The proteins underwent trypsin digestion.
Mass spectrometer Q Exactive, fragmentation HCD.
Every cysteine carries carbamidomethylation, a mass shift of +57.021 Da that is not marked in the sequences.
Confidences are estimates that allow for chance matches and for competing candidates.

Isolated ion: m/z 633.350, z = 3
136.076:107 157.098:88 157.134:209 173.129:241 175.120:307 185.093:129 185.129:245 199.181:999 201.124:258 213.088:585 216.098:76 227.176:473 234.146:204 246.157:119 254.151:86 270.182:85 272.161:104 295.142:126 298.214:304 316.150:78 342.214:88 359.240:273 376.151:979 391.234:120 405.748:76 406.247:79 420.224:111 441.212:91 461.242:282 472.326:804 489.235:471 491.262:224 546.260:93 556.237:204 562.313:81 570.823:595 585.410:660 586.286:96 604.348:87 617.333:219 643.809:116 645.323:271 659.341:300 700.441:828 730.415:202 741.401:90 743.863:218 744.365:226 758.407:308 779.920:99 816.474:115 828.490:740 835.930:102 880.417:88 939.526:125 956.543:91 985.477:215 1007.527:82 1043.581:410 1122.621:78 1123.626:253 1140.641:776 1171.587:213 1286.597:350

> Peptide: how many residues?
The peptide has 17 residues.

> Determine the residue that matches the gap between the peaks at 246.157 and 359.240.
The spacing of 113.083 matches leucine or isoleucine (L/I), whose residue mass is 113.084.

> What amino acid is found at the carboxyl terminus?
R = arginine.

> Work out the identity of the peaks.
175.120	y1 +R
246.157	y2 +A
359.240	y3 +L
472.326	y4 +L
585.410	y5 +I
700.441	y6 +D
828.490	y7 +Q
956.543	y8 +Q
1043.581	y9 +S
1140.641	y10 +P
570.823	y10^2
270.182	b3 +LGV
645.323	b6 +PDY
758.407	b7 +I
342.214	y3-NH3
405.748	y7-H2O^2
939.526	y8-NH3
1122.621	y10-H2O
1123.626	y10-NH3
562.313	y10-NH3^2
617.333	a6
730.415	a7
157.098	int GV
157.134	int LA-CO
185.093	int PS
185.129	int LA
199.181	int IL-CO
213.088	int PD
216.098	int SQ
227.176	int IL
254.151	int GVP
298.214	int LLA
376.151	int PDY
441.212	int PSQQ
461.242	int YIPS
489.235	int PDYI
556.237	int PSQQD
586.286	int PDYIP
136.076	Y immonium
406.247	y7-H2O^2+i

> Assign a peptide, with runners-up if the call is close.
1. LGVPDYIPSQQDILLAR, 90%

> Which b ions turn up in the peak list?
b3, b6 and b7.

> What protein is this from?
Guanine nucleotide-binding protein subunit alpha-13 (Gna13, P27601), residues 184 to 200.